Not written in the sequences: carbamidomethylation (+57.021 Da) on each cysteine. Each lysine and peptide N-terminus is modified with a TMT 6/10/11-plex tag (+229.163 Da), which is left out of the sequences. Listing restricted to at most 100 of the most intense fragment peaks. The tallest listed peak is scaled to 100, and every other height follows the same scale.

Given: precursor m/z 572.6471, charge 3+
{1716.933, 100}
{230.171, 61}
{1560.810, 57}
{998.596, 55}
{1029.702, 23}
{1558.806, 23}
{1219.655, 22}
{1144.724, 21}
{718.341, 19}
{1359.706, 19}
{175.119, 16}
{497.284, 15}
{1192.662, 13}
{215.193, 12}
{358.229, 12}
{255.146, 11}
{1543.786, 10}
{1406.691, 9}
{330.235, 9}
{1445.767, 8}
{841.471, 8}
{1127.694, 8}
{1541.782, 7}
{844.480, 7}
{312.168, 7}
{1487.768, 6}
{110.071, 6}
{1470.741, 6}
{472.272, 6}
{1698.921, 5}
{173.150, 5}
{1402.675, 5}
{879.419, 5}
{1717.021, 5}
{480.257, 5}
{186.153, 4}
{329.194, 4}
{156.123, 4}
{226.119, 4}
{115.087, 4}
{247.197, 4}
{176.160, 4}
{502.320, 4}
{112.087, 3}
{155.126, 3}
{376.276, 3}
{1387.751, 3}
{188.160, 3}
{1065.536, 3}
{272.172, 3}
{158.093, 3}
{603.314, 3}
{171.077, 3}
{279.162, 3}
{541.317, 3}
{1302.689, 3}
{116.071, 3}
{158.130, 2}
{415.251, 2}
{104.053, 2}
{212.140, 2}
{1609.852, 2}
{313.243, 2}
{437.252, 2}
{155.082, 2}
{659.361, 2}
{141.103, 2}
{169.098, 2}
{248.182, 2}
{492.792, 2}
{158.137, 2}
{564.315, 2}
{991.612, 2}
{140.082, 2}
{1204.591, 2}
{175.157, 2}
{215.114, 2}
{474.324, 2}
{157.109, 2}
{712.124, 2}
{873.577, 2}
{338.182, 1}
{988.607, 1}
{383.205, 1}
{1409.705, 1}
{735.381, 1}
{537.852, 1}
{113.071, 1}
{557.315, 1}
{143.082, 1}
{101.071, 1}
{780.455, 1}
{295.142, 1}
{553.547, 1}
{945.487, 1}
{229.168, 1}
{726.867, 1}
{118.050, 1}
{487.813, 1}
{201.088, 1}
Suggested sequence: QGGMDGSKPAGPR
Posterior probability: 99%
Modifications: only the fixed ones
Chemical formula: C66[13C]8H124N20[15N]2O22S
Calculated monoisotopic mass: 1714.9190 Da
Error: +0.3 ppm
Share of listed intensity explained: 37%
Cleavages seen: 9 of 12
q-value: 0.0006
Source protein: Ankyrin repeat and SOCS box protein 9 (ASB9, Q96DX5)
Protein positions: 5-17
Organism: Homo sapiens
Annotation:
intact tag: 230.171
y8: 998.596
b8: 1219.655
b5: 718.341
y1: 175.119
y5: 497.284
b1: 358.229
y2-NH3: 255.146
a1: 330.235
y3-NH3: 312.168
b3: 472.272
y5-NH3: 480.257
y3: 329.194
internal-PAG: 226.119
internal-GSK: 502.320
imm R-NH3: 112.087
b10: 1387.751
y2: 272.172
y1-NH3: 158.093
b4: 603.314
b2: 415.251
imm M: 104.053
y1-H2O: 157.109
y4-NH3: 383.205
y9^2: 557.315
imm Q: 101.071

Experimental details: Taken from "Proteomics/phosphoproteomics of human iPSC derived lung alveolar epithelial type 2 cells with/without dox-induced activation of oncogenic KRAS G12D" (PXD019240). This one is from Homo sapiens. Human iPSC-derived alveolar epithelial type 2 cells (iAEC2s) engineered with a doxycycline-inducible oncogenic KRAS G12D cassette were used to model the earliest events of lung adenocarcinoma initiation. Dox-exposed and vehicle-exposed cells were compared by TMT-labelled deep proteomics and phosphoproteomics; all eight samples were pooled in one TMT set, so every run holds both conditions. Recorded for this sample: strain: iPSC line with NKX2-1 GFP and SFTPC tdTomato reporters; material: iPSC-derived alveolar epithelial type 2 cells; genotype: doxycycline-inducible KRAS G12D in AAVS1; extract: whole proteome; tmt mix: doxycycline vs vehicle. Proteolysis: trypsin. The instrument was Q Exactive HF-X. These are deconvoluted peaks, so an ion of higher charge, the precursor included, can appear at its 1+ m/z.